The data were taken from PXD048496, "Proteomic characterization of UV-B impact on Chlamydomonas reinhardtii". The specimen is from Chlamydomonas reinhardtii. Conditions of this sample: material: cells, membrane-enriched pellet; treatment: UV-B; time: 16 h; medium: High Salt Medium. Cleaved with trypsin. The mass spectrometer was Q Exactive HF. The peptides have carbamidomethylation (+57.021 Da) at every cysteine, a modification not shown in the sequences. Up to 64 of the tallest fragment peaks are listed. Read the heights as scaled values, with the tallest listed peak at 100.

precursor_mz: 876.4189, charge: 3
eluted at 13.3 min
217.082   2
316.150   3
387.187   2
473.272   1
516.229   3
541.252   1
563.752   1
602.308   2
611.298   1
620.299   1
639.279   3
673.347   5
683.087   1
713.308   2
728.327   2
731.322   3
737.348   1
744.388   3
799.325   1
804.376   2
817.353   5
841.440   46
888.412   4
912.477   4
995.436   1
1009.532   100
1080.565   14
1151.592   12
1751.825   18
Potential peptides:
* SEVAESQPASSASSSAAAPAPAAETAGPK (high, 99%)
Modified residues: none
Theoretical neutral mass: 2626.2358 Da
Mass error: -0.4 ppm
Intensity explained: 77%
Backbone bonds with an ion: 13 of 28
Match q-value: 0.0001
From protein: AIG1-type G domain-containing protein (CHLRE_17g734300v5, A0A2K3CR90)
Protein positions: 10-38
Organism: Chlamydomonas reinhardtii
Peaks accounted for: 473.272 = y5; 602.308 = y6 +E; 673.347 = y7 +A; 744.388 = y8 +A; 841.440 = y9 +P; 912.477 = y10 +A; 1009.532 = y11 +P; 1080.565 = y12 +A; 217.082 = b2 +SE; 316.150 = b3 +V; 387.187 = b4 +A; 516.229 = b5 +E; 731.322 = b7 +SQ; 713.308 = b7-H2O